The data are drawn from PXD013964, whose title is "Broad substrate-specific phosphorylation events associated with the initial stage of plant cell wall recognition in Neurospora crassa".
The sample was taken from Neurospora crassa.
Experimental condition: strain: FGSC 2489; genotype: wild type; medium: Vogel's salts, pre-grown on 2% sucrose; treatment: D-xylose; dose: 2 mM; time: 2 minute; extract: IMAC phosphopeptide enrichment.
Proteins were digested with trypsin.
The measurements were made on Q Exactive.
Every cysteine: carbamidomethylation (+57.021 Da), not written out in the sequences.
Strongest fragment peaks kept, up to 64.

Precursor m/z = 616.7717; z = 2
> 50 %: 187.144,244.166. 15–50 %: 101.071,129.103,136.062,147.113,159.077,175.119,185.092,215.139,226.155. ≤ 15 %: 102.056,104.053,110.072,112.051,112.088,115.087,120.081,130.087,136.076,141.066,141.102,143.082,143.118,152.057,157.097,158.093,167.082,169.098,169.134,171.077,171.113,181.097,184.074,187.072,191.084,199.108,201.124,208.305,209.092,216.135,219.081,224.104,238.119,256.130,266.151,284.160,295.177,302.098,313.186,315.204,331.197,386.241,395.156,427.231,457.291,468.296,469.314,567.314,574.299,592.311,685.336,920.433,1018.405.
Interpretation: TLSMQFNS[Phospho]PK
Probability: 0.75
Other contenders: TLS[Phospho]MQFNSPK (confidence 0.25)
Protein: C2H2 finger domain-containing protein (NCU05242, V5IQQ6) | Protein positions: 199-208 | Precursor neutral mass: 1231.529 Da
Ions assigned, taking the likeliest candidate: 147.113 y1 +K | 244.166 y2 +P | 1018.405 y8 | 215.139 b2 +TL | 129.103 y1-H2O | 130.087 y1-NH3 | 226.155 y2-H2O | 313.186 y3-H3PO4 | 427.231 y4-H3PO4 | 574.299 y5-H3PO4 | 920.433 y8-H3PO4 | 284.160 b3-H2O | 187.144 a2 | 101.071 Q immonium | 104.053 M immonium | 120.081 F immonium